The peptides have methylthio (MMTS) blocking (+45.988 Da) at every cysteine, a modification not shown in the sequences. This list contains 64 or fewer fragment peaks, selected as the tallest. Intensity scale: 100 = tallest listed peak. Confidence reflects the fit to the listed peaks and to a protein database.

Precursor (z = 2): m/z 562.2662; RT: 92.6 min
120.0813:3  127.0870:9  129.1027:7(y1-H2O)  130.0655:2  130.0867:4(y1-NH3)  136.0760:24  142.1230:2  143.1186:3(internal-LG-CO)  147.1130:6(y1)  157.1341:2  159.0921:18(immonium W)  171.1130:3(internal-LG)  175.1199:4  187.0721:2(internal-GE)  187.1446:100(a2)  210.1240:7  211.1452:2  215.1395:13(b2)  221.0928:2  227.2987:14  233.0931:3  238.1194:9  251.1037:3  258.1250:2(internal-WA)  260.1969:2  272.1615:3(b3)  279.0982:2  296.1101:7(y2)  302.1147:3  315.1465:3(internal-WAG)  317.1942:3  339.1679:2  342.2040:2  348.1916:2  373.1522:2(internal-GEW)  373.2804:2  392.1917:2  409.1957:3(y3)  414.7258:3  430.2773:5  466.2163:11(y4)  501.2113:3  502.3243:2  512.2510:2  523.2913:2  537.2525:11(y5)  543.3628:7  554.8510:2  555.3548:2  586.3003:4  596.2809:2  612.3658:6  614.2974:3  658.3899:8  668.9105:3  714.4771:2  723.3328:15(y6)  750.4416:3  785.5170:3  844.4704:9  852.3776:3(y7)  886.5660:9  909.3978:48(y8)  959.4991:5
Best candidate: TLGEWAGLCK, 0.99
Mods: only the fixed ones
Molecular formula: C49H78N12O14S2
Precursor error: -2.1 ppm
Explained intensity: 58%
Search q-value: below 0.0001

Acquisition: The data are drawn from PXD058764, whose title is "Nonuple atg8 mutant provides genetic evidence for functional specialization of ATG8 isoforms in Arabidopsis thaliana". Taxonomy: Arabidopsis thaliana. Experimental condition: strain: Col-0; material: seedlings, 7-day-old; extract: streptavidin pull-down of biotinylated proteins, on-bead trypsin digest. Proteins were subjected to digestion with trypsin. Instrument: Orbitrap Exploris 480, HCD.